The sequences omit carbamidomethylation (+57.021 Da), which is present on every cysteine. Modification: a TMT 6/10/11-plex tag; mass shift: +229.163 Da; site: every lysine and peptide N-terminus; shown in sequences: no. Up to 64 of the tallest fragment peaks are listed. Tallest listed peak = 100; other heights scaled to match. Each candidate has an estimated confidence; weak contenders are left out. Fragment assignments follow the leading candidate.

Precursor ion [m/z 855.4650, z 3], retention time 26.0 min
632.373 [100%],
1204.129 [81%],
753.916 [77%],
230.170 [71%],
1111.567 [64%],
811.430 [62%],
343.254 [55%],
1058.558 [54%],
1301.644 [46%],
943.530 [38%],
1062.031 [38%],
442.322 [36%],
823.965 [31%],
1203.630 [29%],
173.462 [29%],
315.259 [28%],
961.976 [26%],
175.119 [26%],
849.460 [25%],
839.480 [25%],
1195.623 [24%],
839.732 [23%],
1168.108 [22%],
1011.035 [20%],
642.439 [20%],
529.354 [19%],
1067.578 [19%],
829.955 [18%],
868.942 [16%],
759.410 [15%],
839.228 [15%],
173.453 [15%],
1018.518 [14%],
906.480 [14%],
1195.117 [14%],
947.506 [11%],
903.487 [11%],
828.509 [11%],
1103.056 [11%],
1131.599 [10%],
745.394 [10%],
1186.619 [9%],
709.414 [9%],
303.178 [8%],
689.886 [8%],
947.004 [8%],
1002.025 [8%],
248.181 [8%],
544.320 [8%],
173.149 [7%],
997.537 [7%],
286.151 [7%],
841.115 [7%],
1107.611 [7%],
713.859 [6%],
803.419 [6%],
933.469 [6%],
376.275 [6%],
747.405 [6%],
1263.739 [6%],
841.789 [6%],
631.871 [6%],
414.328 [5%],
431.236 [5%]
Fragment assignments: 175.12 [y1 +R], 303.18 [y2 +Q], 431.24 [y3 +Q], 544.32 [y4 +L], 759.41 [y6 +SQ], 906.48 [y7 +F], 1263.74 [y8 +K], 632.37 [y8^2+], 689.89 [y9^2+ +D], 753.92 [y10^2+ +Q], 811.43 [y11^2+ +D], 868.94 [y12^2+ +D], 933.47 [y13^2+ +E], 961.98 [y14^2+ +G], 1018.52 [y15^2+ +L], 1062.03 [y16^2+ +S], 1111.57 [y17^2+ +V], 343.25 [b1 +I], 442.32 [b2 +V], 529.35 [b3 +S], 642.44 [b4 +L], 828.51 [b6 +GE], 943.53 [b7 +D], 1058.56 [b8 +D], 1186.62 [b9 +Q], 1301.64 [b10 +D], 829.96 [b11^2+ +K], 903.49 [b12^2+ +F], 947.00 [b13^2+ +S], 1011.04 [b14^2+ +Q], 1067.58 [b15^2+ +L], 1131.60 [b16^2+ +Q], 286.15 [y2-17], 1103.06 [y17-17^2+], 1002.03 [b14-18^2+], 315.26 [a1], 414.33 [a2], 849.46 [p-18^3+], 230.17 [intact tag], 947.51 [b13^2+ 13C]
ID: IVSLGEDDQDKFSQLQQR [0.99]
Modifications: only the fixed ones
Precursor error: +3.3 ppm
Organism: Homo sapiens
Precursor neutral mass: 2563.373 Da

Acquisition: Origin (species): Homo sapiens. Sample conditions: material: sperm from semen; clinical group: normal. The digest was prepared with trypsin. Instrument = Orbitrap Fusion; fragmentation = HCD.